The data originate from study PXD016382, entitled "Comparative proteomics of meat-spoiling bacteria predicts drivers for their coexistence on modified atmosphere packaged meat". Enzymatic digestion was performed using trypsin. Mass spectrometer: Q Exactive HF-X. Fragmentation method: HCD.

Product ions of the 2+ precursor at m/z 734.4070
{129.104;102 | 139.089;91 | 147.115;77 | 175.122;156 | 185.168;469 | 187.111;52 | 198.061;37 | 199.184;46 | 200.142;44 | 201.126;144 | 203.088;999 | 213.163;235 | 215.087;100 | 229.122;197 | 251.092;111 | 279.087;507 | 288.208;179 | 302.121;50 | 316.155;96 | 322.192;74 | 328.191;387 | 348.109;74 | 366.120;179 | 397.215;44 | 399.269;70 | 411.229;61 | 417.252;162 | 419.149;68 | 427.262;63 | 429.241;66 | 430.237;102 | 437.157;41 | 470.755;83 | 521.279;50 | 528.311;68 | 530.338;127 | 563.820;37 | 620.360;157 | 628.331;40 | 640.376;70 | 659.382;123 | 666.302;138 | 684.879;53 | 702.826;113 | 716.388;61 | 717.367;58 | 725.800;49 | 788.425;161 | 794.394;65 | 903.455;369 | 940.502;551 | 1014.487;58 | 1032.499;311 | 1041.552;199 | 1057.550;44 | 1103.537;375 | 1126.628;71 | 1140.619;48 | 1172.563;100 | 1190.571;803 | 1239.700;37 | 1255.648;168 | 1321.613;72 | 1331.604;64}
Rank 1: VIDVTPGSFYNKK
Conf.: 90%
Competing matches: n/a
Mods: none
Calculated mass: 1466.7769 Da
Error: +15.3 ppm
Intensity explained: 30%
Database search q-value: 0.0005
From protein: ABC transporter ATP-binding protein (ykpA, A0A1D2KY73)
Taxon: Brochothrix thermosphacta
Precursor neutral mass: 1466.799 Da
Stretches of unproven order: V1-I2, P6-K12
Assignments: 147.12 = y1 | 940.50 = y8 | 470.76 = y8^2 | 1041.55 = y9 | 521.28 = y9^2 | 1140.62 = y10 | 1255.65 = y11 | 628.33 = y11^2 | 213.16 = b2 | 328.19 = b3 | 427.26 = b4 | 528.31 = b5 | 129.10 = y1-H2O | 185.17 = a2 | 399.27 = a4 | 316.16 = internal DVT | 429.24 = internal IDVT | 666.30 = internal PGSFYN
Looks chimeric with: M[Oxidation]MSAEDEEIELR/2 at m/z 734.83, with 175.12 = y1 | 279.09 = b2 | 288.21 = y2 | 366.12 = b3 | 417.25 = y3 | 437.16 = b4 | 530.34 = y4 | 659.38 = y5 | 788.43 = y6 | 903.46 = y7 | 1032.50 = y8 | 1103.54 = y9 | 1190.57 = y10 | 1321.61 = y11